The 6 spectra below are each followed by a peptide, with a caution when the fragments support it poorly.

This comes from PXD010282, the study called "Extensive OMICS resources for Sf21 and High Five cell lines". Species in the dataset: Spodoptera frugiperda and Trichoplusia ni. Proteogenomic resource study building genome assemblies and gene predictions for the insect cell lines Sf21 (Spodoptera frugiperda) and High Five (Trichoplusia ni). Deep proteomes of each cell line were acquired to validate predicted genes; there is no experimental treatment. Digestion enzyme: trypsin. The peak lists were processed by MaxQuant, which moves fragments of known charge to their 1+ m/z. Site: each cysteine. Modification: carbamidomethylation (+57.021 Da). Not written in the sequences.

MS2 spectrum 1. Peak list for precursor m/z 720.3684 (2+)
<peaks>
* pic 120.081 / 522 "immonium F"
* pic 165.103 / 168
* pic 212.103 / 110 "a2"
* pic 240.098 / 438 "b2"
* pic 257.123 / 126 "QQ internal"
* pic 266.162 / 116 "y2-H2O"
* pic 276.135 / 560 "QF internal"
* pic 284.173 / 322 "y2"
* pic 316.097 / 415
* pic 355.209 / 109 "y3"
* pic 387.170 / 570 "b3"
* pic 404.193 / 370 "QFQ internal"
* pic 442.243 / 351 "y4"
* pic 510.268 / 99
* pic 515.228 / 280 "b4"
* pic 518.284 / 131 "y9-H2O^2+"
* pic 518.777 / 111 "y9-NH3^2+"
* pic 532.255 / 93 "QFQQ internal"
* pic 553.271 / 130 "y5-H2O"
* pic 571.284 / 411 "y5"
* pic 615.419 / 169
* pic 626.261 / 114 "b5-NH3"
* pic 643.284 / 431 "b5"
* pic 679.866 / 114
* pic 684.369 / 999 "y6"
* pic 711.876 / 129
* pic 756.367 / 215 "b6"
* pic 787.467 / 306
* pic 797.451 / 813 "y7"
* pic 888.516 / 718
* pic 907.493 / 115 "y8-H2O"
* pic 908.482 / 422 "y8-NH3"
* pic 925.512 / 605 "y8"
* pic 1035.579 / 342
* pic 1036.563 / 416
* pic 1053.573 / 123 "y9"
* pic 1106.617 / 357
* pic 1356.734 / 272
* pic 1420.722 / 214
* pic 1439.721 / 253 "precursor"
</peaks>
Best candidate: (-17.03)-QQFQQILESAHK
Reliability: almost certain, 99%
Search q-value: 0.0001 | Precursor neutral mass: 1438.722 Da

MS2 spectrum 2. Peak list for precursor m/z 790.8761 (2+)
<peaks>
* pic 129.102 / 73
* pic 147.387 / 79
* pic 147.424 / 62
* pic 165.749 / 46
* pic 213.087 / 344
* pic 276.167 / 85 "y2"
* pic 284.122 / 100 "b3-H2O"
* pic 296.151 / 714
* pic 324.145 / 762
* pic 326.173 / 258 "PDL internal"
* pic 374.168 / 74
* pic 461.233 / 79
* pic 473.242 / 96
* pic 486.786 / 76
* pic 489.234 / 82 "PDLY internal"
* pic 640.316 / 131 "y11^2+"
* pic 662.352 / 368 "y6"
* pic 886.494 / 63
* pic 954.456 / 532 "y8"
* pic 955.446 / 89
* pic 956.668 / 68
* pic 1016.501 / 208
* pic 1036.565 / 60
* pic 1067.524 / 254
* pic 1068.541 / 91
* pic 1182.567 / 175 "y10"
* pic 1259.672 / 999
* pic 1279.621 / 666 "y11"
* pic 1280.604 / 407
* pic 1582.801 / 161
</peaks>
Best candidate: DSVPDLYEGTVETR
Reliability: highly likely, 90%
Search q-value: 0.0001 | Species: Trichoplusia ni | Precursor neutral mass: 1579.738 Da

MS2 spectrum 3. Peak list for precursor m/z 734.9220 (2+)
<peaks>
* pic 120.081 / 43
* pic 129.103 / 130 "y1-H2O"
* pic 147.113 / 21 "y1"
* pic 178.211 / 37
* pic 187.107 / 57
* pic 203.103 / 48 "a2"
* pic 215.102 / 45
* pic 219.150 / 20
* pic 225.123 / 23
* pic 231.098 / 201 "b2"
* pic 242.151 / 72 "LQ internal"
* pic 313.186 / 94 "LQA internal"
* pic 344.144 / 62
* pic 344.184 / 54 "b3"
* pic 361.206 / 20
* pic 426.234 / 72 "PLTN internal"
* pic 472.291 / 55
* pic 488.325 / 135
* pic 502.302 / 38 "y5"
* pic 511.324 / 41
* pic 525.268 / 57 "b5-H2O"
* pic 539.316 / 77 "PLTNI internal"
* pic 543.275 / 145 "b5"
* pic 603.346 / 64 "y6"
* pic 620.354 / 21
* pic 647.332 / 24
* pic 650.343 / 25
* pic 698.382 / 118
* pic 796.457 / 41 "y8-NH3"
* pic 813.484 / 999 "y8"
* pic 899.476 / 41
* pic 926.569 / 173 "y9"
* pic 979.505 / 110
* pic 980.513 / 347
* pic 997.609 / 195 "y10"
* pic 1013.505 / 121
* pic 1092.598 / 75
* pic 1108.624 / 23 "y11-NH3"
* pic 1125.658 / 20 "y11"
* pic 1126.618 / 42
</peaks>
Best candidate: TELQAIPLTNIGAK
Reliability: almost certain, 99%
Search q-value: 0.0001 | Species: Trichoplusia ni | Precursor neutral mass: 1467.829 Da

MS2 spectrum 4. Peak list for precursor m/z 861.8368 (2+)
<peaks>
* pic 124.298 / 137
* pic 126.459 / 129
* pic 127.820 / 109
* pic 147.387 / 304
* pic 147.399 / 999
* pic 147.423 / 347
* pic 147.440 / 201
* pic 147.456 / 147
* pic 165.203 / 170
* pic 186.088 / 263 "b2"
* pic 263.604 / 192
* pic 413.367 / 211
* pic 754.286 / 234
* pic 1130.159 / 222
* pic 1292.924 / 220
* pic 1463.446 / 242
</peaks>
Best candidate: GQVHDDMDCSHYMK
Reliability: about even, 60%
Precursor neutral mass: 1721.659 Da

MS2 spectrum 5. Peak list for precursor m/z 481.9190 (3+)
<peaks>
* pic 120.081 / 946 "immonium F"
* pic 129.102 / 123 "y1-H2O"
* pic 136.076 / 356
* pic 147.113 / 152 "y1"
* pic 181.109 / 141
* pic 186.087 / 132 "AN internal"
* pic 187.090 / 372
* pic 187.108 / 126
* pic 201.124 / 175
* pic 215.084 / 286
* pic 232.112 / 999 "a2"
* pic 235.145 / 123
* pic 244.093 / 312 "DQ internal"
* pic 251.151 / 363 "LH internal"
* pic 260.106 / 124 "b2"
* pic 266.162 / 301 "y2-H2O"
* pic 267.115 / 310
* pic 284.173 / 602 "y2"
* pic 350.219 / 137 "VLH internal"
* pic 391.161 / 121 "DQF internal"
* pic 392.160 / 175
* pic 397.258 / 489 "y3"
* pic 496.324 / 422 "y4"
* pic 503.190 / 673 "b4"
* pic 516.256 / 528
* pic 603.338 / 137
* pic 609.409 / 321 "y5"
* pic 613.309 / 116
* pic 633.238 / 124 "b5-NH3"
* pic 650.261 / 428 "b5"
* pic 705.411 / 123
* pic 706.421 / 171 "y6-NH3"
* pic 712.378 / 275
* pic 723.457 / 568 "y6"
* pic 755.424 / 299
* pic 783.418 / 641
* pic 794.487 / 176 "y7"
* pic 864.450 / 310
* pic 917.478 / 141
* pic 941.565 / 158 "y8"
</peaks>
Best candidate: CVDQFANLVLHK
Reliability: almost certain, 99%
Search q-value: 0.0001 | Precursor neutral mass: 1442.735 Da

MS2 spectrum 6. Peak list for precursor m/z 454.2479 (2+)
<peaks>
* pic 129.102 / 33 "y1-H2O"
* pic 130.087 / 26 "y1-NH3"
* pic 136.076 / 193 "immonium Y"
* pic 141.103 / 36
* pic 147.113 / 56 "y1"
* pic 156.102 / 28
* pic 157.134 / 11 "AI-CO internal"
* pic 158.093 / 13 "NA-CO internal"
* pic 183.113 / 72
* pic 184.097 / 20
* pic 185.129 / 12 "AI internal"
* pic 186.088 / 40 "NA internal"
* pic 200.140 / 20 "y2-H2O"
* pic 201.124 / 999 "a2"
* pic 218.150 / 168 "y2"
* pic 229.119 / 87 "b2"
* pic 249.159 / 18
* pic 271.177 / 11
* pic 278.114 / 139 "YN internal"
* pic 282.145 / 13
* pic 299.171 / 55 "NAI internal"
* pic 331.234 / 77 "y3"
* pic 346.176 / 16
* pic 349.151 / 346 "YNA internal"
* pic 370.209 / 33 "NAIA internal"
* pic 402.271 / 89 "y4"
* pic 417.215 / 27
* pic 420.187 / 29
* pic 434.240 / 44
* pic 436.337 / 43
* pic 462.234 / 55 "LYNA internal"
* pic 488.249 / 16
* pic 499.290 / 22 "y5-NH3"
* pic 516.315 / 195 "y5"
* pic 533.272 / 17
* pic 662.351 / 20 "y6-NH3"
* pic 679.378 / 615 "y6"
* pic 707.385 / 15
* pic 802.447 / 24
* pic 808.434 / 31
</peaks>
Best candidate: DLYNAIAK
Reliability: almost certain, 99%
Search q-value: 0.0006 | Precursor neutral mass: 906.481 Da